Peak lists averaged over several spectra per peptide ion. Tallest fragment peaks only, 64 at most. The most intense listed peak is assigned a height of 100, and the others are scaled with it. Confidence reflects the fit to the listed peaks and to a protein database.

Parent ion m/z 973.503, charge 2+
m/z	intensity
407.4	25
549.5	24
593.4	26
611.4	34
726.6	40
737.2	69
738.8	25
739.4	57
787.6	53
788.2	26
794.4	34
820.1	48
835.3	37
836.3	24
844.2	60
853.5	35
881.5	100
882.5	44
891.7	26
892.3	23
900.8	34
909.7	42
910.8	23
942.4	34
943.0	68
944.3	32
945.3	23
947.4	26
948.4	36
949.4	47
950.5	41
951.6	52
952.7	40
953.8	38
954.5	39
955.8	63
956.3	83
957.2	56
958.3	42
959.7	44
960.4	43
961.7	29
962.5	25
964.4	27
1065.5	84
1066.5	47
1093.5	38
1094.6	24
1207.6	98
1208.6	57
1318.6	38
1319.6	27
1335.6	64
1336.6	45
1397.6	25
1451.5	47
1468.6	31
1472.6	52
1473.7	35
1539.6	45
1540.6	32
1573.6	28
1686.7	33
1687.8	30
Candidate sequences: {"GAMLTHQNIVSNMAAFLK": "99%"}
Mods: none
Cleavages seen: 11 of 17
Organism: Rattus norvegicus
Interpreted peaks: 881.5 y8 | 1207.6 y11 | 1065.5 b10 | 1335.6 y12 | 844.2 y15++ or b16++ | 739.4 b7 | 1208.6 y11 isotope | 787.6 y14++ | 1472.6 y13 | 1066.5 b10 isotope | 1539.6 b15 | 1336.6 y12 isotope | 882.5 y8 isotope | 909.7 y16++ | 1093.5 y10 | 835.3 b8-H2O | 1473.7 y13 isotope | 853.5 b8 | 794.4 y7 | 611.4 b6 | 1686.7 y15 or b16 | 1540.6 b15 isotope | 1468.6 b14 | 1573.6 y14 | 964.4 p-H2O++ | 593.4 b6-H2O | 407.4 y3 | 1397.6 b13 | 1094.6 y10 isotope | 549.5 y5

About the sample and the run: The sample was obtained from Rattus norvegicus. The experiment used CID for fragmentation. MS2 resolution: low (0.5 m/z tolerance).